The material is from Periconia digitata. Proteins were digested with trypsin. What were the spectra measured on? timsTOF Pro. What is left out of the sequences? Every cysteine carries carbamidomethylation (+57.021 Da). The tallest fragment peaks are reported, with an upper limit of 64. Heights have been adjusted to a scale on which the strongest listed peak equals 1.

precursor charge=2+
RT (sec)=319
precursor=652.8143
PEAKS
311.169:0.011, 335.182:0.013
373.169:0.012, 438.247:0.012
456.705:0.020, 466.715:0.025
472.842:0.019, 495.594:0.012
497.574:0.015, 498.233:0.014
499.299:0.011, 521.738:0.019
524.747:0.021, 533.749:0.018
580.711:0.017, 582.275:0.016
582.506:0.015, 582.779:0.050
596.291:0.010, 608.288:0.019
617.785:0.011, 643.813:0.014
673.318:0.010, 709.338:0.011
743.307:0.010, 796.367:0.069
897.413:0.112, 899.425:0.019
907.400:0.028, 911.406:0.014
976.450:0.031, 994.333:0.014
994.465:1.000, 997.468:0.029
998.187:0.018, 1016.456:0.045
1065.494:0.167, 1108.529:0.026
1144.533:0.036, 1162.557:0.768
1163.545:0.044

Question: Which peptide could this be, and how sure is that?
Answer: AAPAPTSTTGDTSK - almost certain

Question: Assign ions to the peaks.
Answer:
- 311.169: b4
- 524.747: y11-NH3 2+
- 608.288: y6
- 643.813: precursor-H2O 2+
- 709.338: y7
- 796.367: y8
- 897.413: y9
- 976.450: y10-H2O
- 994.465: y10
- 1065.494: y11
- 1162.557: y12

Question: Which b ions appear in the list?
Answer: b4.

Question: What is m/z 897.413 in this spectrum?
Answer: Ion y9 is the peak at m/z 897.413: the last 9 residues (TSTTGDTSK), charge 1+.

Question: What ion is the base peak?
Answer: The identity of the m/z 994.465 peak is y10: the last 10 residues (PTSTTGDTSK), charge 1+.

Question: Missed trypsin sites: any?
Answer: None were missed.